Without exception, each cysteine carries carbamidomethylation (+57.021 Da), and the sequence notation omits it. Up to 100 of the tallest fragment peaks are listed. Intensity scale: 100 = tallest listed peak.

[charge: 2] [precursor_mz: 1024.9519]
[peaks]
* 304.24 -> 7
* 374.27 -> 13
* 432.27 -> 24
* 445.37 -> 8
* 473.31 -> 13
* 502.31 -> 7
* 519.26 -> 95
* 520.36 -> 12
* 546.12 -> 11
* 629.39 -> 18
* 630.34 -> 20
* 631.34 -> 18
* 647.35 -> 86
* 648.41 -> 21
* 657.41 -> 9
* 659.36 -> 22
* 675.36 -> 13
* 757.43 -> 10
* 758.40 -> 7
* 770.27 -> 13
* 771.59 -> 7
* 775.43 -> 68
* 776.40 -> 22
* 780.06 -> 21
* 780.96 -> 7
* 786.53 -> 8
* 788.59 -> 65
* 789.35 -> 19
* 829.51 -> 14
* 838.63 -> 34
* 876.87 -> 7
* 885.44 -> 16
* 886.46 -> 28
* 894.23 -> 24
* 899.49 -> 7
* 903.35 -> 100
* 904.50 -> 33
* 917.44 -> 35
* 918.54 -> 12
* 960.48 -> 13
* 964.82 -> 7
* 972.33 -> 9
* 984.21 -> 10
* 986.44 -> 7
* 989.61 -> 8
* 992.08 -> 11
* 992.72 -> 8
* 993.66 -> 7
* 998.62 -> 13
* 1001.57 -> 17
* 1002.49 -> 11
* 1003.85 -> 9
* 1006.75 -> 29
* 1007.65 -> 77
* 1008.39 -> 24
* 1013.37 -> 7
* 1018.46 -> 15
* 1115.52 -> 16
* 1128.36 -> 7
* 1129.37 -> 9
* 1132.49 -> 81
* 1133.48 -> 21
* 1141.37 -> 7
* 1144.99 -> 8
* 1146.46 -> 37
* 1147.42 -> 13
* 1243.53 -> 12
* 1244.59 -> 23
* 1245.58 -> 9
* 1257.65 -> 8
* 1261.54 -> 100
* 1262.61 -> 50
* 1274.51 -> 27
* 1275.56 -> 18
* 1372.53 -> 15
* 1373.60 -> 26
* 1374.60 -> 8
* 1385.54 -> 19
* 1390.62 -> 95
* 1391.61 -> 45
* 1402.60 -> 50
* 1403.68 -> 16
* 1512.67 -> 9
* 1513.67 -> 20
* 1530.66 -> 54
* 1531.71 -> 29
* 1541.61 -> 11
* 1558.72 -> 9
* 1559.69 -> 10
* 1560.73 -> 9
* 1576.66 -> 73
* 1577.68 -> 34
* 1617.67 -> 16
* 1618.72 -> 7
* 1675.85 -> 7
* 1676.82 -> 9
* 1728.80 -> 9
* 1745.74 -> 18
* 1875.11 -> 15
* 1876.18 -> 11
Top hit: IMEVWEENDQQQSQER
Match confidence: 99%
Calculated monoisotopic mass: 2047.8905 Da
Precursor error: -0.6 ppm
Residues the ladder does not order: I1-E3, E15-R16
Peak identities: 304.24 (y2) | 374.27 (b3) | 432.27 (y3) | 473.31 (b4) | 502.31 (y4-NH3) | 519.26 (y4) | 520.36 (y4 iso1) | 629.39 (y5-H2O) | 630.34 (y5-NH3) | 647.35 (y5) | 648.41 (y5 iso1) | 659.36 (b5) | 770.27 (b6-H2O) | 775.43 (y6) | 776.40 (y6 iso1) | 838.63 (y13(2+)) | 885.44 (y7-H2O) | 886.46 (y7-NH3) | 899.49 (b7-H2O) | 903.35 (y7) | 904.50 (y7 iso1) | 917.44 (b7) | 918.54 (b7 iso1) | 1013.37 (b8-H2O) | 1018.46 (y8) | 1115.52 (y9-NH3) | 1128.36 (b9-H2O) | 1129.37 (b9-NH3) | 1132.49 (y9) | 1133.48 (y9 iso1) | 1146.46 (b9) | 1147.42 (b9 iso1) | 1243.53 (y10-H2O) | 1261.54 (y10) | 1262.61 (y10 iso1) | 1274.51 (b10) | 1275.56 (b10 iso1) | 1372.53 (y11-H2O) | 1373.60 (y11-NH3) | 1385.54 (b11-NH3) | 1390.62 (y11) | 1391.61 (y11 iso1) | 1402.60 (b11) | 1403.68 (b11 iso1) | 1512.67 (b12-H2O) | 1513.67 (b12-NH3) | 1530.66 (b12) | 1531.71 (b12 iso1) | 1559.69 (y12-NH3) | 1560.73 (y12-NH3 iso1) | 1576.66 (y12) | 1577.68 (y12 iso1) | 1617.67 (b13) | 1618.72 (b13 iso1) | 1675.85 (y13) | 1676.82 (y13 iso1) | 1728.80 (b14-NH3) | 1745.74 (b14)

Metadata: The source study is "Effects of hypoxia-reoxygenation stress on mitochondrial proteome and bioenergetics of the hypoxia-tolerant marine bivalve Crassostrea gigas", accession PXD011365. Species: Magallana gigas. The sample: material: gill mitochondria; extract: phosphoprotein-enriched mitochondrial proteins. Enzyme: trypsin. Low-resolution MS/MS; allow 0.5 m/z on fragment masses.